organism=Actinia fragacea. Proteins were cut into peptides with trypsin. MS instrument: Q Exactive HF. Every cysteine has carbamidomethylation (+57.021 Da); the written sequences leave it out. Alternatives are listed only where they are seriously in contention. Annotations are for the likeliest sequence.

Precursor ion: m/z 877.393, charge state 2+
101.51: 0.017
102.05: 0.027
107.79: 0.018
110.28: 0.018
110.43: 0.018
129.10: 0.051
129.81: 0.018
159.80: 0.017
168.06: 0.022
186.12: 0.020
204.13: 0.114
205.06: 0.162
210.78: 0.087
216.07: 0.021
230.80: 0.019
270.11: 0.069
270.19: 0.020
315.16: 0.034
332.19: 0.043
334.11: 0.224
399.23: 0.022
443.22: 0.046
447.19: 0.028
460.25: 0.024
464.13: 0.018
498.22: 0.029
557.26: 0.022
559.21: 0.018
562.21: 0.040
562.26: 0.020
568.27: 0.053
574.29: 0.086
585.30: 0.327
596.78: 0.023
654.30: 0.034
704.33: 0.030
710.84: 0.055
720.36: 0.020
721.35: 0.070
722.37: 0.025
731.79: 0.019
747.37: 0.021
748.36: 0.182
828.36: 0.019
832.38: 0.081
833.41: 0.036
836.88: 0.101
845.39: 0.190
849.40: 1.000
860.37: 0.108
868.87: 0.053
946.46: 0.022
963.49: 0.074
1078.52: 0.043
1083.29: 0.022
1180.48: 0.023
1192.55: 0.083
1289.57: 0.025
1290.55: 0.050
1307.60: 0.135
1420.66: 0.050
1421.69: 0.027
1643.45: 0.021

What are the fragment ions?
{"y2+ +GK": 204.13, "y3+ +Q": 332.19, "y4+ +Q": 460.25, "y5+ +N": 574.29, "y6+ +F": 721.35, "y8+ +NK": 963.49, "y9+ +D": 1078.52, "y10+ +N": 1192.55, "y10++": 596.78, "y11+ +D": 1307.60, "y11++": 654.30, "y12+ +I": 1420.66, "y12++": 710.84, "b2+ +M[Oxidation]G": 205.06, "b3+ +E": 334.11, "b4+ +I": 447.19, "b5+ +D": 562.21, "b10+": 1180.48, "y1-H2O+": 129.10, "y2-H2O+": 186.12, "y3-NH3+": 315.16, "y4-NH3+": 443.22, "y5-NH3+": 557.26, "y6-NH3+": 704.33, "y8-NH3+": 946.46, "y11-H2O+": 1289.57, "y11-NH3+": 1290.55, "b3-CH4SO+": 270.11, "b5-CH4SO+": 498.22, "precursor-NH3++": 868.87, "imm(E)": 102.05}

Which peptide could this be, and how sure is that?
  M[Oxidation]GEIDNDNKFNQQGK | 99%

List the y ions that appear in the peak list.
y2, y3, y4, y5, y6, y8, y9, y10, y11 and y12.

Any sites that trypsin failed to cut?
1 altogether: after K9.

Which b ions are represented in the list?
b2, b3, b4, b5 and b10.

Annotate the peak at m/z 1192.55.
m/z 1192.55 is labelled y10+, which refers to the last 10 residues (NDNKFNQQGK), charge 1+.